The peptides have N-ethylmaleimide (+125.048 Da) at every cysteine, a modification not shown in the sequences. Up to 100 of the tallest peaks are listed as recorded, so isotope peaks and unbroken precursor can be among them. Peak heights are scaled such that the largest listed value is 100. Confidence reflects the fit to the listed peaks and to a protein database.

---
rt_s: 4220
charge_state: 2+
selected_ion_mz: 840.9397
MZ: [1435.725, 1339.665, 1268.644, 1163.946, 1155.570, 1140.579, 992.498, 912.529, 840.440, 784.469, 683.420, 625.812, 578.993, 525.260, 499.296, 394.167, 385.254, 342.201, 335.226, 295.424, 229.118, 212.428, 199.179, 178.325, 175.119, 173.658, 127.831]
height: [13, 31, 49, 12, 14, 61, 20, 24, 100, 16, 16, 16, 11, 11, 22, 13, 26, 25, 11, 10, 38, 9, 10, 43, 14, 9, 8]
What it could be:
- VELAQCQTALNPLR	0.99
Modifications: only the fixed ones
Chemical formula: C72H121N21O23S
Monoisotopic mass: 1679.8665 Da
Mass error: -1.0 ppm
Intensity explained: 55%
Cleavages seen: 10 of 13
Measured neutral mass: 1679.865 Da
Fragment ions: y1 175.119 | y3 385.254 | y4 499.296 | y6 683.420 | y7 784.469 | y8 912.529 | y9 1140.579 | y10 1268.644 | y11 1339.665 | b2 229.118 | b3 342.201 | y10-H2O 2+ 625.812 | y12-NH3 1435.725

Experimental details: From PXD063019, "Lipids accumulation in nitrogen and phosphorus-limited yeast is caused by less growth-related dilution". Species in the dataset: Yarrowia lipolytica and Rhodotorula toruloides. The peptides come from proteins digested with trypsin. Fragmentation used: HCD.